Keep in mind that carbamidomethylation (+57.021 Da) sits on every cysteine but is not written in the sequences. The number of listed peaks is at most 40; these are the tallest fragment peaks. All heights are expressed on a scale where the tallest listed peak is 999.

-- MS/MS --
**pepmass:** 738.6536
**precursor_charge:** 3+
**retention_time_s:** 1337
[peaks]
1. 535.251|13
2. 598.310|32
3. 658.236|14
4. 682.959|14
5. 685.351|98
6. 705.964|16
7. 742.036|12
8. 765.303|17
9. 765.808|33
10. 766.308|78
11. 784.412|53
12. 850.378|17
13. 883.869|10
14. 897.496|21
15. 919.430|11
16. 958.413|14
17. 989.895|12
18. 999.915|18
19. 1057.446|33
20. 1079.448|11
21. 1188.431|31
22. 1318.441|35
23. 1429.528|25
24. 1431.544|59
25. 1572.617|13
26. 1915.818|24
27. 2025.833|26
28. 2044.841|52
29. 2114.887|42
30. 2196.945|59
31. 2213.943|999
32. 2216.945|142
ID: VAEGEDSHGGPVELVSPPADAK plus an iron(III) ion in place of three protons (+52.911 Da), site not determined
Conf.: toss-up, 40%
Fragment assignments: y6 598.31; y7 685.35; y8 784.41; y9 897.50; y10 1079.45; y21 2114.89; b15^2+ 765.30; y20-H2O 2025.83; b20-H2O^2+ 989.90; prec 2213.94

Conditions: The sample comes from Periconia digitata. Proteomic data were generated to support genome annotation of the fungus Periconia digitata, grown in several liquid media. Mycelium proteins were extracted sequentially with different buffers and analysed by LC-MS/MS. Conditions of this sample: strain: Y3 (CNCM I-4278); material: mycelium. Enzyme: trypsin. Instrument | timsTOF Pro.